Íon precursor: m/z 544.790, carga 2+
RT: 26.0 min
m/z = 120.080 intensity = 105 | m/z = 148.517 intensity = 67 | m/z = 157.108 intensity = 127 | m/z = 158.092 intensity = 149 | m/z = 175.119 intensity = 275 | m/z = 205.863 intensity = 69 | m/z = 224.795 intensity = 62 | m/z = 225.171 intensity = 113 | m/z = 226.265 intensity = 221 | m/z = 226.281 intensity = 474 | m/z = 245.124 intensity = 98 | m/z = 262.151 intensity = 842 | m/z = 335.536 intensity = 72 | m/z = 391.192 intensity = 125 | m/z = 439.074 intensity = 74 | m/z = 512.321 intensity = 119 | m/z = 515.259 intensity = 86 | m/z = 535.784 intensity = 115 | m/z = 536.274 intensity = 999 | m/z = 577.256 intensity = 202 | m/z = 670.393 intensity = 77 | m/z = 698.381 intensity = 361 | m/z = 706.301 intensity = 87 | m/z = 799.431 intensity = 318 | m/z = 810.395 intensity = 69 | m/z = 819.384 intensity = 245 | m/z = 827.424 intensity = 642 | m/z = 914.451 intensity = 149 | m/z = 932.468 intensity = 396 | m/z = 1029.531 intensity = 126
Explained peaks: y1-H2O at 157.108; y1-NH3 at 158.092; y1 at 175.119; y2-NH3 at 245.124; y2 at 262.151; y3 at 391.192; b4 at 512.321; p-H2O++ at 535.784; p-NH3++ at 536.274; y5 at 577.256; b6 at 698.381; y6 at 706.301; a7 at 799.431; b7-NH3 at 810.395; y7 at 819.384; b7 at 827.424; b8 at 914.451; y8 at 932.468
Peptide: RLLEGEESR 0.99
Theoretical neutral mass: 1087.5622 Da
Cleavages seen: 7 of 8
Observed mass: 1087.565 Da
Order taken from the database: G5-E6

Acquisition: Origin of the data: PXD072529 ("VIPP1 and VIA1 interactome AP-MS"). Organisms in this study: Synechocystis sp. PCC 6803 and Chlamydomonas reinhardtii. Recorded for this sample: extract: co-immunoprecipitation eluate, in-gel trypsin digest. Proteolysis was carried out with trypsin. Precursors were fragmented using HCD.